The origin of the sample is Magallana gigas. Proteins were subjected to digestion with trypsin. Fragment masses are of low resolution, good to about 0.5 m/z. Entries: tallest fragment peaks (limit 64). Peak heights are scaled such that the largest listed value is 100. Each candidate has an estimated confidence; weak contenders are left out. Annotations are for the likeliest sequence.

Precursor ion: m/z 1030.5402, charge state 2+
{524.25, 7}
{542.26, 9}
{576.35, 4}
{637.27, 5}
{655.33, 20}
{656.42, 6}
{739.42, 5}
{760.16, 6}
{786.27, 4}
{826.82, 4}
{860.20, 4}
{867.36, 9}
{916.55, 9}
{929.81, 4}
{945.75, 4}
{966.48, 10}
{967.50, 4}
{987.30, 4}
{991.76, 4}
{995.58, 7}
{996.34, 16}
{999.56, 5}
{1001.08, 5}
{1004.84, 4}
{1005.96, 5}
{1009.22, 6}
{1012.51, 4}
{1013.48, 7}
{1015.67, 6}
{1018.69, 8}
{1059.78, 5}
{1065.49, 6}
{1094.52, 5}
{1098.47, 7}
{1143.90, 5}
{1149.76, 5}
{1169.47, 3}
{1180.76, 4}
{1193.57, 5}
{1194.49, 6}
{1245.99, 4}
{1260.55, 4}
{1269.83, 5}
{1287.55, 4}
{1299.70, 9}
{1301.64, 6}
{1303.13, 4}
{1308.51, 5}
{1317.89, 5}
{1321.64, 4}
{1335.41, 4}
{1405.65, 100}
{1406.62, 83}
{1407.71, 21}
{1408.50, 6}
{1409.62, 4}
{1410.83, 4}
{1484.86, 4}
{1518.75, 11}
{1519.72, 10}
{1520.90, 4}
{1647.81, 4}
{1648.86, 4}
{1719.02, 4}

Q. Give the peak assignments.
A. {"y5": 576.35, "y6 +Y": 739.42, "y8 +VQ": 966.48, "y9 +V": 1065.49, "y12 +PDQ": 1405.65, "y13 +I": 1518.75, "y14 +E": 1647.81, "y16^2 +LA": 916.55, "b5": 542.26, "b6 +I": 655.33, "b9 +PDQ": 995.58, "b10 +V": 1094.52, "b12 +VQ": 1321.64, "b13 +Y": 1484.86, "b5-H2O": 524.25, "b6-H2O": 637.27, "y7 or b8": 867.36, "b6 13C": 656.42, "y12 13C": 1406.62, "y13 13C": 1519.72, "y14 13C": 1648.86}

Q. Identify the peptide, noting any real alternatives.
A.
1. EVLAEIPDQVVQYMLANK | confident

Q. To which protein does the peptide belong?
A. Copine-8 (A0A8W8LUJ9), residues 514 to 531; number of other genes with the same peptide: 2.